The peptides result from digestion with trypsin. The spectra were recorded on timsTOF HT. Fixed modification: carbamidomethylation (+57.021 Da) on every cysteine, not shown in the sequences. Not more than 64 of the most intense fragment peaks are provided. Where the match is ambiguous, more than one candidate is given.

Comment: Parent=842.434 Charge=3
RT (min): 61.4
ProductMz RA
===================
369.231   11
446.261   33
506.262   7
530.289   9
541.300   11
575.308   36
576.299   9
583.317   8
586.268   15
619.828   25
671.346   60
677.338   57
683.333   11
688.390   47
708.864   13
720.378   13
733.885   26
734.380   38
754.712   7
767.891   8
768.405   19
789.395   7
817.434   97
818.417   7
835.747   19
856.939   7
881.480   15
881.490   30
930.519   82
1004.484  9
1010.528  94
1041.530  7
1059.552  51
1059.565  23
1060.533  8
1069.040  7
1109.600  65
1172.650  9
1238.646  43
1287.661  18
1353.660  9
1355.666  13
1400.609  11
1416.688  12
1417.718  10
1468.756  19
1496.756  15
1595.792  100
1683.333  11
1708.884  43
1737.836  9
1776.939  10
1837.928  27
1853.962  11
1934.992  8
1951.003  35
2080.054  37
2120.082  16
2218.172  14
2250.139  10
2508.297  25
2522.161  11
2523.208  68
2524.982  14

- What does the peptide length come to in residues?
  Number of residues: 22.

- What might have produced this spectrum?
  NTRGELPIEVEDLEIEIEGLEK
Posterior probability: 0.99

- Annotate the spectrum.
  y4 = 446.261; y5 = 575.308; y6 = 688.390; y7 = 817.434; y8 = 930.519; y9 = 1059.552; y9++ = 530.289; y10 = 1172.650; y11 = 1287.661; y12 = 1416.688; y12++ = 708.864; b6 = 671.346; b7 = 768.405; b8 = 881.480; b9 = 1010.528; b10 = 1109.600; b11 = 1238.646; b11++ = 619.828; b12 = 1353.660; b12++ = 677.338; b13++ = 733.885; b14 = 1595.792; b15 = 1708.884; b16 = 1837.928; b17 = 1951.003; b18 = 2080.054; b19++ = 1069.040; b20 = 2250.139; y9-H2O = 1041.530; b14-H2O++ = 789.395; b19-NH3 = 2120.082; b19-NH3++ = 1060.533; b13++ 13C = 734.380

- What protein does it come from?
  Zinc ribbon domain protein (D1631_13110, A0A3M7TI79), residues 31 to 52.